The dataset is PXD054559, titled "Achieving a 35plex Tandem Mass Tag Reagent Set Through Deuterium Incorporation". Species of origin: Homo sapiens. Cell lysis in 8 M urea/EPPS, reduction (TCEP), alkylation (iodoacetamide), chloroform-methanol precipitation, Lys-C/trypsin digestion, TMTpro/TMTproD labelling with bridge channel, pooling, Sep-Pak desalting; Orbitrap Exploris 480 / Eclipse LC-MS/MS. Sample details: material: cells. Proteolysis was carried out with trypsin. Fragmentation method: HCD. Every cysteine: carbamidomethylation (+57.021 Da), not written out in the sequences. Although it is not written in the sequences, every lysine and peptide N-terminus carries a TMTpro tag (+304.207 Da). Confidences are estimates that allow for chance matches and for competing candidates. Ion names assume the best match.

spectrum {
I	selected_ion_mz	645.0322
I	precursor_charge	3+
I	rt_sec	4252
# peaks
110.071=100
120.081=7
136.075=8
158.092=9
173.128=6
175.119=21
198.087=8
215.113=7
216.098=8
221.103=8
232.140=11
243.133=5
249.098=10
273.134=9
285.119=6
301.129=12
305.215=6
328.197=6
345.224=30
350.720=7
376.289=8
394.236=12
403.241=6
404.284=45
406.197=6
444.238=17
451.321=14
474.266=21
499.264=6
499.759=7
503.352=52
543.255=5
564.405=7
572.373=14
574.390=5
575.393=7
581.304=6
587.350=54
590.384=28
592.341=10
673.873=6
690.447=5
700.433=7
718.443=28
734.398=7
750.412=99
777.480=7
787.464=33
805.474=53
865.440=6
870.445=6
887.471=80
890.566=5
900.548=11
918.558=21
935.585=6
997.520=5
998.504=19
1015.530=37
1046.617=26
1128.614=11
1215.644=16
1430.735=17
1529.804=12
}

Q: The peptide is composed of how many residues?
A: 14 residues.

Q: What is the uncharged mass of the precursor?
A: Taking the proton mass 1.00728 off the m/z and then multiplying by 3 gives 1932.075 Da.

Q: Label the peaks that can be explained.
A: 175.119 y1 +R | 232.140 y2 +G | 345.224 y3 +L | 474.266 y4 +E | 587.350 y5 +L | 750.412 y6 +Y | 887.471 y7 +H | 444.238 y7^2 | 1015.530 y8 +Q | 1128.614 y9 +L | 1215.644 y10 +S | 1430.735 y12 +SQ | 1529.804 y13 +V | 404.284 b1 +V | 503.352 b2 +V | 590.384 b3 +S | 718.443 b4 +Q | 805.474 b5 +S | 918.558 b6 +L | 1046.617 b7 +Q | 592.341 b8^2 +H | 673.873 b9^2 +Y | 158.092 y1-17 | 215.113 y2-17 | 328.197 y3-17 | 870.445 y7-17 | 997.520 y8-18 | 998.504 y8-17 | 499.264 y8-18^2 | 499.759 y8-17^2 | 572.373 b3-18 | 700.433 b4-18 | 787.464 b5-18 | 900.548 b6-18 | 376.289 a1 | 690.447 a4 | 777.480 a5 | 890.566 a6 | 198.087 internal SQ-18 | 216.098 internal SQ | 243.133 internal LE | 273.134 internal HY-28 | 301.129 internal HY | 406.197 internal YLE | 543.255 internal HYLE | 110.071 immonium H | 136.075 immonium Y | 305.215 intact tag

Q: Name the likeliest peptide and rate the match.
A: VVSQSLQHYLELGR (secure, 99%)

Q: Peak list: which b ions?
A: b1, b2, b3, b4, b5, b6, b7, b8 and b9.

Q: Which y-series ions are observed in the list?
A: y1, y2, y3, y4, y5, y6, y7, y8, y9, y10, y12 and y13.

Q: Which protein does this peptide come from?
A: Ubiquitin conjugation factor E4 B (UBE4B, O95155), residues 624 to 637.

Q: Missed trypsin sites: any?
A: Count: 0.